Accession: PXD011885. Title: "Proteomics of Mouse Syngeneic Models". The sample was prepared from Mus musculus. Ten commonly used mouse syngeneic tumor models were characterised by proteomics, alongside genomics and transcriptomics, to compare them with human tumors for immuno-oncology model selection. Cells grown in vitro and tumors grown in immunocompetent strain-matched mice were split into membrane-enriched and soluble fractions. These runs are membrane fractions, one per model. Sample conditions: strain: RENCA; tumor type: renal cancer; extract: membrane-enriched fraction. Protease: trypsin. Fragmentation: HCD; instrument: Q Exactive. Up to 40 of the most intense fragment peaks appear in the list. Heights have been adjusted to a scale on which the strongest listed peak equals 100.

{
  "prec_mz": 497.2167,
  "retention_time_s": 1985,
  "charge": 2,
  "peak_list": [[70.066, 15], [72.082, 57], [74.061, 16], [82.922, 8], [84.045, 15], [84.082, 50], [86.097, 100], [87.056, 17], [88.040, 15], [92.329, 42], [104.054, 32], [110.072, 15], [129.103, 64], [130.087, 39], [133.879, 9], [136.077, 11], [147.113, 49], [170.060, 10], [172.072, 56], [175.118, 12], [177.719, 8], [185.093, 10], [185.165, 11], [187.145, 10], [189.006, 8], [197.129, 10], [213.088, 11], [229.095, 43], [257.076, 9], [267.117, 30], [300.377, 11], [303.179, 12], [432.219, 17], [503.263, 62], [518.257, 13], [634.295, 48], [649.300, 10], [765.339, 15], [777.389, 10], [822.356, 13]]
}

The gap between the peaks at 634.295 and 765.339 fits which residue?
The gap comes to 131.044. The residue that fits is methionine (M), residue mass 131.040.

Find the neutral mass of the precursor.
Multiplying (m/z − 1.00728) by 2 gives a neutral mass of 992.419 Da.

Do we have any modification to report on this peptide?
None to report.

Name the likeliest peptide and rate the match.
NGGMMAEGAR [confident]

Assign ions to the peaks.
  503.263 y5
  172.072 b2
  634.295 y6
  229.095 b3
  104.054 imm(M)
  87.056 a1
  432.219 y4
  765.339 y7
  84.045 imm(E-H2O)
  822.356 y8
  175.118 y1
  303.179 y3

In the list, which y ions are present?
y1, y3, y4, y5, y6, y7 and y8.

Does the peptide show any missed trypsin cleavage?
No.

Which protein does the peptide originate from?
Translational activator of cytochrome c oxidase 1 (Taco1, Q8K0Z7), residues 168 to 177.